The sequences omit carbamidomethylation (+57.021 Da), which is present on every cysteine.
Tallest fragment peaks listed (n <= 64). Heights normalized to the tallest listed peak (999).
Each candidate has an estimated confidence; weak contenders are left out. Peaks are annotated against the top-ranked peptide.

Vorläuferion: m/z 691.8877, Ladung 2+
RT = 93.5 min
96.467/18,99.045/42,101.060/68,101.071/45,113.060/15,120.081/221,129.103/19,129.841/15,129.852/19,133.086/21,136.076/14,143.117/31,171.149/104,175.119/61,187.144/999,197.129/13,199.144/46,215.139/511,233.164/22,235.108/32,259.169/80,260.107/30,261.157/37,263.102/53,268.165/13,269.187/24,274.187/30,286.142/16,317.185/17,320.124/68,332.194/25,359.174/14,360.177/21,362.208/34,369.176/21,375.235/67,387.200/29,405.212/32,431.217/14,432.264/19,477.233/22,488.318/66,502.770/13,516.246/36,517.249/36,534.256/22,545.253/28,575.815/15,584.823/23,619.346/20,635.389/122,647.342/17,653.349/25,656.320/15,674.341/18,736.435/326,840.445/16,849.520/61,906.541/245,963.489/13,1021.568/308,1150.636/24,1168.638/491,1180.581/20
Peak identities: y1+ 175.119 | y2+ 274.187 | y3+ 375.235 | y4+ 488.318 | y5+ 635.389 | y6+ 736.435 | y7+ 849.520 | y8+ 906.541 | y9+ 1021.568 | y10+ 1168.638 | y10++ 584.823 | b2+ 215.139 | b3+ 362.208 | b4+ 477.233 | b5+ 534.256 | b6+ 647.342 | y9-NH3++ 502.770 | y10-H2O+ 1150.636 | y10-H2O++ 575.815 | b2-H2O+ 197.129 | b5-H2O+ 516.246 | a2+ 187.144 | a6+ 619.346 | int. FD-CO 235.108 | int. FD 263.102 | int. DGL 286.142 | int. FDG 320.124 | F immonium 120.081
Leading candidate: TLFDGLTFLTVR
How sure: near certain, 99%
Modifications: none | Formula: C65H103N15O18 | Theoretical neutral mass: 1381.7606 Da | Error: +0.2 ppm | Share of listed intensity explained: 79% | Bond coverage: 10 of 11 | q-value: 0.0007 | Organism: Pristionchus pacificus | Measured neutral mass: 1381.761 Da

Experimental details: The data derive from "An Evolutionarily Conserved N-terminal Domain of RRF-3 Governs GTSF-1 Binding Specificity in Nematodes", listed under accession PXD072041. Organisms in this study: Caenorhabditis briggsae and Pristionchus pacificus. Recorded for this sample: material: whole animals (gravid adults); genotype: wild type; treatment: IgG control (rabbit IgG); time: adult; extract: immunoprecipitation. The proteins had been digested by trypsin. Spectra were recorded on Q Exactive Plus using HCD fragmentation.